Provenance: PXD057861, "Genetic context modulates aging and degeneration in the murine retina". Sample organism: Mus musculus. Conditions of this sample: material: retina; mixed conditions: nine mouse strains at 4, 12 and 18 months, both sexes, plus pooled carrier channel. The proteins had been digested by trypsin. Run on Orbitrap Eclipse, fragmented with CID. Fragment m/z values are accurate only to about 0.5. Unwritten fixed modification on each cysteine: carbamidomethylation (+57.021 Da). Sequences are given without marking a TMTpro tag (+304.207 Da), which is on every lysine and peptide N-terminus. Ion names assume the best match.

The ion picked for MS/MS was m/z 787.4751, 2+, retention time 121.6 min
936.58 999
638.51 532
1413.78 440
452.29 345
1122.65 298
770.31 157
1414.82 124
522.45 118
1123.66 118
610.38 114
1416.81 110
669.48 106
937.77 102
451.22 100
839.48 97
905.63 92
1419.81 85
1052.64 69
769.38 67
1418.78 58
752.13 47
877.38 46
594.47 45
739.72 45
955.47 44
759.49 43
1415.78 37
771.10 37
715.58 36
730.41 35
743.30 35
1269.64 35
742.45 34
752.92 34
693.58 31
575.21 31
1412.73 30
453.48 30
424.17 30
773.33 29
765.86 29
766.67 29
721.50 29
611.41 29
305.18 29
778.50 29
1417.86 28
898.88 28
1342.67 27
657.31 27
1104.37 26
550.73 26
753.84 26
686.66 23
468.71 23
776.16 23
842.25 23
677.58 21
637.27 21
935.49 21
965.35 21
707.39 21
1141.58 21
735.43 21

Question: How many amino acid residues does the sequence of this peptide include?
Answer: 8 residues.

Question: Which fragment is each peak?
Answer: 451.22: y1, 452.29: b1, 453.48: b1 isotope, 522.45: y2, 610.38: a2, 638.51: b2, 669.48: y3, 707.39: a3, 735.43: b3, 778.50: p-H2O²⁺, 839.48: y5, 905.63: b5, 936.58: y6, 937.77: y6 isotope, 1052.64: b6, 1122.65: y7, 1123.66: b7

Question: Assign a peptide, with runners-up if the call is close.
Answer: FWPGLFAK
How sure: 99%
Close rivals: -